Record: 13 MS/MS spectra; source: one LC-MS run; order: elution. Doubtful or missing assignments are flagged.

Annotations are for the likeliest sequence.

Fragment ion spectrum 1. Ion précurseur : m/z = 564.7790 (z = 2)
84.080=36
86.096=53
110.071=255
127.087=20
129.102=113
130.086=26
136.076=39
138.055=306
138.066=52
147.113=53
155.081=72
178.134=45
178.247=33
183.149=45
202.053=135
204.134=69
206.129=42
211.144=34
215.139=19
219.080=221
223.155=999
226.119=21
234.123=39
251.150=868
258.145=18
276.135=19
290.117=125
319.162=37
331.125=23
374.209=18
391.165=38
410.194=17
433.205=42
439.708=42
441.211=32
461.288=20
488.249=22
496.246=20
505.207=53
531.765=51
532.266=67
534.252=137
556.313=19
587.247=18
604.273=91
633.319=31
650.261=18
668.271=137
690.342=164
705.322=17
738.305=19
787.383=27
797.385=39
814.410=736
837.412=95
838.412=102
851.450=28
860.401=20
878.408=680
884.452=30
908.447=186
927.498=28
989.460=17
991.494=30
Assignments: 84.080 is immonium K-NH3, 86.096 is immonium L/I, 110.071 is immonium H, 129.102 is y1-H2O, 130.086 is y1-NH3, 136.076 is immonium Y, 147.113 is y1, 183.149 is internal LP-CO, 211.144 is internal LP, 223.155 is a2, 226.119 is y2-H2O, 251.150 is b2, 374.209 is internal PIY, 391.165 is y3, 439.708 is y7²⁺, 441.211 is y4-CH4SO, 461.288 is b4, 488.249 is internal PIYN, 496.246 is y8²⁺, 505.207 is y4, 604.273 is y5-CH4SO, 650.261 is y5-H2O, 668.271 is y5, 814.410 is y7-CH4SO, 860.401 is y7-H2O, 878.408 is y7, 927.498 is y8-CH4SO, 991.494 is y8
Suggested sequence: HLPIYNM(ox)D(-h2o)K
Estimated confidence: probable
Mass error: +0.1 ppm
Matched intensity: 66%

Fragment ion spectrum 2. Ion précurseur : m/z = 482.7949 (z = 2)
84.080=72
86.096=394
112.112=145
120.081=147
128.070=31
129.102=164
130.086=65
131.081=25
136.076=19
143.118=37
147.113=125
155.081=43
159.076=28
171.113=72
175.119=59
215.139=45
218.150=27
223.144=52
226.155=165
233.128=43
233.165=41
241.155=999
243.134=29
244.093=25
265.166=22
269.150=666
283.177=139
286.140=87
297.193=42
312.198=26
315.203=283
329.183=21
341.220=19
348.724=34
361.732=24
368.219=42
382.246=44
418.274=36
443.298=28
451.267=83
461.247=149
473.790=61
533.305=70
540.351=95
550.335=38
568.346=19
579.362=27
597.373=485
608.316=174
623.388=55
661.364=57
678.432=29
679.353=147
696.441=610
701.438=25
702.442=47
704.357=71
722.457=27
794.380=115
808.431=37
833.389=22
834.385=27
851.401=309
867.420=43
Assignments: 84.080 is immonium K-NH3, 86.096 is immonium L/I, 128.070 is a1, 129.102 is y1-H2O, 130.086 is y1-NH3, 147.113 is y1, 155.081 is internal GP, 218.150 is y2, 226.155 is internal PK, 241.155 is a2, 269.150 is b2, 283.177 is internal GPK, 297.193 is y3-H2O, 315.203 is y3, 348.724 is y7²⁺, 368.219 is b3, 382.246 is internal VGPK, 443.298 is y4, 473.790 is p-H2O²⁺, 540.351 is y5, 597.373 is y6, 696.441 is y7
Suggested sequence: (+26)-ELVGPKPAK
Estimated confidence: possible

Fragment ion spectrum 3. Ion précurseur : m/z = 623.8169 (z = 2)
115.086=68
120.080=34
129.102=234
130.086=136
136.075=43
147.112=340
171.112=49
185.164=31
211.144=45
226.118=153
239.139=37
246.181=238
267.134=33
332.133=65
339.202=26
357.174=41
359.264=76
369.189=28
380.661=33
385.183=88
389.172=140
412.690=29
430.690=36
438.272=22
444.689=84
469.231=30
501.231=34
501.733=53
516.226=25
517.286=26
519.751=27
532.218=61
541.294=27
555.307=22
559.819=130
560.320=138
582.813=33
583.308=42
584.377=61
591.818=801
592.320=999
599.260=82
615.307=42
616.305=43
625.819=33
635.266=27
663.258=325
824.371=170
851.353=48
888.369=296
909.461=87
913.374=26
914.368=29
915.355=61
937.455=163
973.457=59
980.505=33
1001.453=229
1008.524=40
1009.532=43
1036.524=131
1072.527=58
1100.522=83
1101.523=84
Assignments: 129.102 is y1-H2O, 130.086 is y1-NH3, 147.112 is y1, 246.181 is y2, 332.133 is b5²⁺, 339.202 is internal PQL, 359.264 is y3, 380.661 is b6²⁺, 385.183 is b3, 438.272 is internal PQLV, 444.689 is b7²⁺, 501.231 is b8²⁺, 532.218 is b4, 584.377 is y5, 591.818 is p-CH4SO²⁺, 592.320 is p-CH4SO²⁺+i, 599.260 is b5-CH4SO, 615.307 is p-NH3²⁺, 635.266 is a5, 663.258 is b5, 824.371 is b7-CH4SO, 888.369 is b7, 937.455 is b8-CH4SO, 973.457 is a8, 1001.453 is b8, 1036.524 is b9-CH4SO, 1072.527 is a9, 1100.522 is b9, 1101.523 is b9+i
Suggested sequence: (ac)-RADM(ox)MPQLVK
Estimated confidence: possible
Runners-up: (ac)-RADMM(ox)PQLVK (unlikely)
The doubt is over which residue is modified.

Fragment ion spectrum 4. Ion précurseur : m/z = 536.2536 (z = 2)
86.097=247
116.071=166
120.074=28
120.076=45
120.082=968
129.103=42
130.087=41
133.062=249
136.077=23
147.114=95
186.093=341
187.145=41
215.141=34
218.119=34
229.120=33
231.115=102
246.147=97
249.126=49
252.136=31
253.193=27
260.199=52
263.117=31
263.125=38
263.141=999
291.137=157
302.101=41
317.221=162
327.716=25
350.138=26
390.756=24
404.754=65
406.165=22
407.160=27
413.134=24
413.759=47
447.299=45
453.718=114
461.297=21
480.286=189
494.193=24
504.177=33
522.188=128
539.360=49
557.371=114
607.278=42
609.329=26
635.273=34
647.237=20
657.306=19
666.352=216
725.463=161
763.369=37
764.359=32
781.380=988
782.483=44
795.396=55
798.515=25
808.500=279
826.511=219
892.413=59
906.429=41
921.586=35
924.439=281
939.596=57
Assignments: 86.097 is immonium L/I, 120.082 is immonium F, 129.103 is y1-H2O, 130.087 is y1-NH3, 136.077 is immonium Y, 147.114 is y1, 260.199 is y2, 263.141 is a2, 291.137 is b2, 302.101 is internal DGE, 317.221 is y3, 350.138 is internal GEY, 406.165 is b3, 407.160 is internal GEYG, 453.718 is y8-H2O²⁺, 480.286 is y4, 609.329 is y5, 666.352 is y6, 763.369 is y7-H2O, 764.359 is y7-NH3, 781.380 is y7, 906.429 is y8-H2O, 924.439 is y8
Suggested sequence: FE(me)DGEYGIK
Estimated confidence: probable
Mass error: +0.6 ppm
Matched intensity: 62%

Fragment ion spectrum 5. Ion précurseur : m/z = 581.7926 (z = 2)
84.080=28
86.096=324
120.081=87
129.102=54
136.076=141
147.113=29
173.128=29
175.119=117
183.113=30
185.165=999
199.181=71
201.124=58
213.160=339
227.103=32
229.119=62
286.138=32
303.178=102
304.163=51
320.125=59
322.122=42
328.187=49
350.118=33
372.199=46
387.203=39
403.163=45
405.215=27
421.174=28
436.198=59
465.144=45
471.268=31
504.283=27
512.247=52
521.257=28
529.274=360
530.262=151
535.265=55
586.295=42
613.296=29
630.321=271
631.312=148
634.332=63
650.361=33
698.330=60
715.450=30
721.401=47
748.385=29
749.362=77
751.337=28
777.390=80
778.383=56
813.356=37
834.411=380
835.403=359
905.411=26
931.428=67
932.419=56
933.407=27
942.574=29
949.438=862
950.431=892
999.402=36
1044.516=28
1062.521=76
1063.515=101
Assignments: 86.096 is immonium L/I, 120.081 is immonium F, 175.119 is y1, 185.165 is a2, 201.124 is internal LD-CO, 213.160 is b2, 227.103 is internal PE, 229.119 is internal LD, 304.163 is y2, 320.125 is internal DGF, 328.187 is b3, 421.174 is internal DGFT, 512.247 is y4-H2O, 530.262 is y4, 613.296 is y5-H2O, 631.312 is y5, 778.383 is y6, 835.403 is y7, 932.419 is y8-H2O, 933.407 is y8-NH3, 950.431 is y8, 1063.515 is y9
Suggested sequence: VLDGFTPEQ(deam)R
Estimated confidence: probable
Mass error: +3.5 ppm
Matched intensity: 53%

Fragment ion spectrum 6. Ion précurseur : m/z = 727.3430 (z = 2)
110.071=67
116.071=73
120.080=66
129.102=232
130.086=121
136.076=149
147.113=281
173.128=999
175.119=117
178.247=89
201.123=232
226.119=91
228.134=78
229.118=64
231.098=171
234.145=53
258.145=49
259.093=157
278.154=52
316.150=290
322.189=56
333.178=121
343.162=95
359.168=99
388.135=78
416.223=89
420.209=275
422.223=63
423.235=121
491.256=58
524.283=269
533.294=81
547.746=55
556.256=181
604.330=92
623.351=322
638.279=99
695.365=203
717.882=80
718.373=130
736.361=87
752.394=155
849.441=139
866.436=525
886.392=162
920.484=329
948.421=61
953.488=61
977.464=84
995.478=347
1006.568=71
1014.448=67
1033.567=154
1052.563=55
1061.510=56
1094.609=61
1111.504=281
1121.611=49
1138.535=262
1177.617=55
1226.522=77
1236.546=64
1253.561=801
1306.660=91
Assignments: 120.080 is immonium F, 173.128 is a2, 175.119 is y1, 201.123 is b2, 229.118 is internal ID, 231.098 is internal DE(me)-CO, 259.093 is internal DE(me), 316.150 is b3, 322.189 is y2, 343.162 is internal NEV, 388.135 is internal DE(me)E, 423.235 is y3, 524.283 is y4, 623.351 is y5, 752.394 is y6, 866.436 is y7, 977.464 is y8-H2O, 995.478 is y8, 1138.535 is y9, 1236.546 is y10-NH3, 1253.561 is y10
Suggested sequence: SIDE(me)ENEVTTFR
Estimated confidence: probable
Mass error: -1.2 ppm
Matched intensity: 52%

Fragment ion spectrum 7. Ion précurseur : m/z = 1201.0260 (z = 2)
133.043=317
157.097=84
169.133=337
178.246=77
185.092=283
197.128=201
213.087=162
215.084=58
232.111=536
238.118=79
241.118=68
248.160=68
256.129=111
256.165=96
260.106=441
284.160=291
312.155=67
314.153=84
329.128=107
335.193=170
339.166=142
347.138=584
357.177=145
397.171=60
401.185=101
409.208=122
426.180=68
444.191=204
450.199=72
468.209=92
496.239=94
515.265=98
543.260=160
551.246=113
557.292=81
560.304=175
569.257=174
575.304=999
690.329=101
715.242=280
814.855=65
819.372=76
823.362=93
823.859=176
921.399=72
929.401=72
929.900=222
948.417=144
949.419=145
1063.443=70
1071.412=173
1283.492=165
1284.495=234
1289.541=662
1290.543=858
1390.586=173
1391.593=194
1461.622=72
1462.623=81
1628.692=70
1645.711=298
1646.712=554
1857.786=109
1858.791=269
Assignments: 133.043 is a1, 157.097 is internal SP-CO, 169.133 is internal PV-CO, 185.092 is internal SP, 197.128 is internal PV, 213.087 is internal PD, 232.111 is a2, 238.118 is internal PSA-H2O, 248.160 is y2, 256.129 is internal PSA, 260.106 is b2, 284.160 is internal VSP, 312.155 is internal VPD, 329.128 is b3-H2O, 335.193 is y3, 347.138 is b3, 357.177 is internal PSAT, 397.171 is internal PDPS, 409.208 is internal PVPD, 426.180 is b4-H2O, 444.191 is b4, 468.209 is internal PDPSA, 515.265 is a5, 543.260 is b5, 560.304 is y5, 569.257 is internal PDPSAT, 814.855 is y15-H2O²⁺, 823.859 is y15²⁺, 921.399 is b9-H2O, 929.900 is y17²⁺, 1290.543 is y11, 1391.593 is y12, 1462.623 is y13, 1628.692 is y15-H2O, 1646.712 is y15, 1858.791 is y17
Suggested sequence: C(cam)VSPVPDPSATP(ox)EDEEDPQSTK
Estimated confidence: unlikely
Runners-up: C(cam)VSPVPDPSATPEDEEDP(ox)QSTK (unlikely)
The doubt is over which residue is modified.

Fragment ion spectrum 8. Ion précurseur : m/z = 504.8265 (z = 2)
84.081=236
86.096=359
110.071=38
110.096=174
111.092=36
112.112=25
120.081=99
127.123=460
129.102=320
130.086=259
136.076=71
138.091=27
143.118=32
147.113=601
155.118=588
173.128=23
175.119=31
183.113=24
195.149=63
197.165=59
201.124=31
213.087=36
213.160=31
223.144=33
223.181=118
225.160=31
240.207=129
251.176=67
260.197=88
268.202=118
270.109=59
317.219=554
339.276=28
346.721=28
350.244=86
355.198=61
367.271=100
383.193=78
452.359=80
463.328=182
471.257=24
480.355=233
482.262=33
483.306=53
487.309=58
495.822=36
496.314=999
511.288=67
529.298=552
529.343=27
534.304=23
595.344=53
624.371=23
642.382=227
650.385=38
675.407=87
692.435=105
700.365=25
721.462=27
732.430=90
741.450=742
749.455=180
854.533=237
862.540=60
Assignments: 84.081 is immonium K-NH3, 86.096 is immonium L/I, 127.123 is a1, 129.102 is y1-H2O, 130.086 is y1-NH3, 147.113 is y1, 155.118 is b1, 213.087 is internal PD, 213.160 is internal IV, 240.207 is a2, 251.176 is b2-NH3, 260.197 is y2, 268.202 is b2, 270.109 is internal PDG, 317.219 is y3, 339.276 is a3, 346.721 is b6²⁺, 350.244 is b3-NH3, 367.271 is b3, 383.193 is internal LPDG, 452.359 is a4, 463.328 is b4-NH3, 480.355 is b4, 495.822 is p-H2O²⁺, 496.314 is p-NH3²⁺, 511.288 is y5-H2O, 529.298 is y5, 624.371 is y6-H2O, 642.382 is y6, 675.407 is b6-NH3, 692.435 is b6, 721.462 is a7, 732.430 is b7-NH3, 741.450 is y7, 749.455 is b7, 854.533 is y8, 862.540 is b8
Suggested sequence: (+26)-KIVLPDGLK
Estimated confidence: probable
Mass error: +0.5 ppm
Matched intensity: 86%

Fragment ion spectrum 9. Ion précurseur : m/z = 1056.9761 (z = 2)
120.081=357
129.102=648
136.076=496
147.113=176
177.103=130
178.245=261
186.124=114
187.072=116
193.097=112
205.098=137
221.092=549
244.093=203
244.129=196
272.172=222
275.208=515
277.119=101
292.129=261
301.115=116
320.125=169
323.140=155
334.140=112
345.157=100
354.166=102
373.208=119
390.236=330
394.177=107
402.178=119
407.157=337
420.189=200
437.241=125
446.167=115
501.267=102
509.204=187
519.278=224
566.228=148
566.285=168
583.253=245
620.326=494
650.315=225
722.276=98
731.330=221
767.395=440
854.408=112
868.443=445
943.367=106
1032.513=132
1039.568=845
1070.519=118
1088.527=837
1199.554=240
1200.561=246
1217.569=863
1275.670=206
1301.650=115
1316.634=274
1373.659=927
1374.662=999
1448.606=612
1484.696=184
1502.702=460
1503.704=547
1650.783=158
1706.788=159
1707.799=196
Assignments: 120.081 is immonium F, 129.102 is y1-H2O, 136.076 is immonium Y, 147.113 is y1, 177.103 is internal GF-CO, 187.072 is internal AN(deam), 193.097 is a2, 205.098 is internal GF, 221.092 is b2, 244.093 is internal GAN(deam), 244.129 is internal DK, 275.208 is y2, 277.119 is internal FE, 292.129 is b3, 301.115 is internal GAN(deam)G, 320.125 is internal N(deam)GF, 334.140 is internal GFE, 373.208 is y3-NH3, 390.236 is y3, 407.157 is b4, 446.167 is b5-H2O, 501.267 is y4-H2O, 519.278 is y4, 620.326 is y5, 650.315 is y11-NH3²⁺, 722.276 is b7-H2O, 767.395 is y6, 868.443 is y7, 1070.519 is y9-H2O, 1088.527 is y9, 1199.554 is y10-H2O, 1200.561 is y10-H2O+i, 1217.569 is y10, 1316.634 is y11, 1373.659 is y12, 1374.662 is y12+i, 1484.696 is y13-H2O, 1502.702 is y13, 1503.704 is y13+i, 1706.788 is y15, 1707.799 is y15+i
Suggested sequence: YGAN(deam)GFEGVEGYTFTEDKK
Estimated confidence: confident
Mass error: +2.5 ppm
Matched intensity: 74%

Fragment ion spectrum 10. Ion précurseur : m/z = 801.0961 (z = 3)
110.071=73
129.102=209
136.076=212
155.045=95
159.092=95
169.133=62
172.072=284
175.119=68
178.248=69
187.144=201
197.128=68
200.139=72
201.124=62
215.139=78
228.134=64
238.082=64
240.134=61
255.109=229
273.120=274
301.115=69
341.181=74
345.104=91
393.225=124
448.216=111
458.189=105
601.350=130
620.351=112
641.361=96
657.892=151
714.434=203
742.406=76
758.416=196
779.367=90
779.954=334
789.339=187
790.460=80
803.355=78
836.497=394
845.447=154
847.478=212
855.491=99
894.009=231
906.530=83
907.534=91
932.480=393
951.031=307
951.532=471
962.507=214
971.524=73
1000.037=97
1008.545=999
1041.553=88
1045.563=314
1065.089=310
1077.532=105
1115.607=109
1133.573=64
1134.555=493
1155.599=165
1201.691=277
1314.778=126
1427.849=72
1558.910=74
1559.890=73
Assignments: 175.119 is y1, 393.225 is y3, 620.351 is y5, 641.361 is b6, 742.406 is b7, 790.460 is y7, 847.478 is y8, 855.491 is b8, 1041.553 is b10, 1133.573 is y11, 1155.599 is b11
Suggested sequence: KVN(deam)GQLTLGENIGDNGGLNIAFR
Estimated confidence: likely

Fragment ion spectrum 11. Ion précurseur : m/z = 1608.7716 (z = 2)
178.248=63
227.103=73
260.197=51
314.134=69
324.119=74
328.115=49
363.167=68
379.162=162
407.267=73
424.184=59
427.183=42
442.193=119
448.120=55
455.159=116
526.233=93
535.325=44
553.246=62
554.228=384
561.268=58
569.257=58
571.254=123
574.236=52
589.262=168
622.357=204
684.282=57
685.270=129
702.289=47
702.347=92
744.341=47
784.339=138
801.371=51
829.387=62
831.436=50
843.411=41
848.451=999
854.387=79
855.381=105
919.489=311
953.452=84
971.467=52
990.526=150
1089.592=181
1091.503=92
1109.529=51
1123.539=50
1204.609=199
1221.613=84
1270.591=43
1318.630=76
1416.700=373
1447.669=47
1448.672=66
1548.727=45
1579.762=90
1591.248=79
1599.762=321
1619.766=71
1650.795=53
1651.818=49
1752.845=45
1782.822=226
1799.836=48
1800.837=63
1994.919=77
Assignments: 227.103 is internal PE, 260.197 is y2, 314.134 is internal PES, 324.119 is b3-NH3, 328.115 is internal PDD, 363.167 is internal SQF, 407.267 is y3, 427.183 is internal PDDV, 442.193 is internal PESQ, 455.159 is b4-NH3, 535.325 is y4, 553.246 is b5-H2O, 554.228 is b5-NH3, 569.257 is internal PDDVAA, 571.254 is b5, 574.236 is internal PDMVM, 589.262 is internal PESQF, 622.357 is y5, 684.282 is b6-H2O, 685.270 is b6-NH3, 702.289 is b6, 702.347 is internal PESQFI, 784.339 is b7-NH3, 801.371 is b7, 848.451 is y7, 854.387 is b8-H2O, 855.381 is b8-NH3, 919.489 is y8, 953.452 is b9-H2O, 971.467 is b9, 990.526 is y9, 1089.592 is y10, 1091.503 is b10-NH3, 1123.539 is y20²⁺, 1221.613 is b11, 1318.630 is b12-H2O, 1416.700 is y13, 1447.669 is b13-H2O, 1448.672 is b13-H2O+i, 1548.727 is b14-H2O, 1579.762 is y14, 1599.762 is p-H2O²⁺, 1619.766 is b15-H2O, 1650.795 is y15, 1782.822 is b16-H2O, 1800.837 is b16
Suggested sequence: QPDMVMVAVHLN(deam)ETAYPDDVAAPESQFIK
Estimated confidence: possible
Runners-up: QPDMVMVAVHLNETAYPDDVAAPESQFIK via the M+1 peak (possible)
Either deamidation, or the instrument picked a heavier isotope.

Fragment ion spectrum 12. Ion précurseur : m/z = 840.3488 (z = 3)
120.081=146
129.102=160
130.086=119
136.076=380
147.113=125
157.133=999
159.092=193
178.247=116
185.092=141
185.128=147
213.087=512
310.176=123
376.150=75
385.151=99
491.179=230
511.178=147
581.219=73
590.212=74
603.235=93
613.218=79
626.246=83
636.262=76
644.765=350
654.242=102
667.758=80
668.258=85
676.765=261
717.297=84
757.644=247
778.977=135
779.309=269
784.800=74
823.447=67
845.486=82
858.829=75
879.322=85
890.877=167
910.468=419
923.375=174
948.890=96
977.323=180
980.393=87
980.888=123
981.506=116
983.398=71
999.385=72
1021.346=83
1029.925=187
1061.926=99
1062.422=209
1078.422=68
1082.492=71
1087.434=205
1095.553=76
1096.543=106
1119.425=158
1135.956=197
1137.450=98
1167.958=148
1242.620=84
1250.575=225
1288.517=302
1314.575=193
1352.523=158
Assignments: 129.102 is y1-H2O, 130.086 is y1-NH3, 136.076 is immonium Y, 147.113 is y1, 157.133 is a2, 185.128 is b2, 310.176 is y2, 376.150 is internal PDY, 491.179 is internal PDYD, 644.765 is y10-CH4SO²⁺, 654.242 is internal PDYDY, 667.758 is y10-H2O²⁺, 668.258 is y10-NH3²⁺, 676.765 is y10²⁺, 778.977 is y18³⁺, 779.309 is y18³⁺+i, 784.800 is y12²⁺, 980.393 is y15²⁺, 980.888 is y15²⁺+i, 1029.925 is y16-CH4SO²⁺, 1061.926 is y16²⁺, 1062.422 is y16²⁺+i, 1087.434 is y17-CH4SO²⁺, 1119.425 is y17²⁺, 1135.956 is y18-CH4SO²⁺, 1167.958 is y18²⁺, 1288.517 is y10-CH4SO, 1352.523 is y10
Suggested sequence: AIPDYDYITDPAAYYEM(ox)YYK with a calcium ion in place of two protons (+37.947 Da) (unlocalised)
Estimated confidence: possible

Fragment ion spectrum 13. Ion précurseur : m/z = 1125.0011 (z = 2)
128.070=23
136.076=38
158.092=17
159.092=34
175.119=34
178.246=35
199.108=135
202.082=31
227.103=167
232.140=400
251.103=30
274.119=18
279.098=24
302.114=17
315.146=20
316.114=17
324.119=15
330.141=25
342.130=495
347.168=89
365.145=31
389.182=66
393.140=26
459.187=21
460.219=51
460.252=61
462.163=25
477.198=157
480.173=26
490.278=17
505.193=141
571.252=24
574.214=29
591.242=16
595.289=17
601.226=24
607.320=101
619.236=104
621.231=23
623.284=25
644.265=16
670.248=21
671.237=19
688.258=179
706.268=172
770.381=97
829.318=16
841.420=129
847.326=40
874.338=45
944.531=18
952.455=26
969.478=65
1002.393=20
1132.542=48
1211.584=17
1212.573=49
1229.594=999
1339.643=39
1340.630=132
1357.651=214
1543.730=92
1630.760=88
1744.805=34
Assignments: 136.076 is immonium Y, 158.092 is y1-NH3, 159.092 is immonium W, 175.119 is y1, 199.108 is a2, 202.082 is internal NS, 227.103 is b2, 232.140 is y2, 251.103 is internal DY-CO, 274.119 is internal SW, 279.098 is internal DY, 315.146 is internal WQ, 324.119 is b3-H2O, 330.141 is y3-NH3, 342.130 is b3, 347.168 is y3, 365.145 is internal YNS, 389.182 is internal QPY, 393.140 is internal DYN, 460.219 is internal PYQA, 460.252 is y4, 477.198 is a4, 480.173 is internal DYNS, 505.193 is b4, 591.242 is a5, 601.226 is b5-H2O, 607.320 is y5, 619.236 is b5, 623.284 is internal PYQAY, 688.258 is b6-H2O, 706.268 is b6, 770.381 is y6, 841.420 is y7, 874.338 is b7-H2O, 952.455 is y8-NH3, 969.478 is y8, 1002.393 is b8-H2O, 1132.542 is y9, 1211.584 is y10-H2O, 1212.573 is y10-NH3, 1229.594 is y10, 1339.643 is y11-H2O, 1340.630 is y11-NH3, 1357.651 is y11, 1543.730 is y12, 1630.760 is y13, 1744.805 is y14
Suggested sequence: (+26)-AEDYNSWQPYQAYFLDGR
Estimated confidence: probable
Mass error: +0.7 ppm
Matched intensity: 93%

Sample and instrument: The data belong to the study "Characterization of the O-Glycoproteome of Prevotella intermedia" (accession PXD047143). The sample was sourced from Prevotella intermedia ATCC 25611 = DSM 20706. Cells lysed and fractionated; SDS-PAGE into 12 gel segments, in-gel trypsin digestion; Dionex UHPLC with Orbitrap Fusion Lumos, FAIMS, HCD/CID/ETD/EThcD. Recorded for this sample: strain: ATCC 25611. Digestion of the proteins employed trypsin. Instrument for these spectra: Orbitrap Fusion Lumos.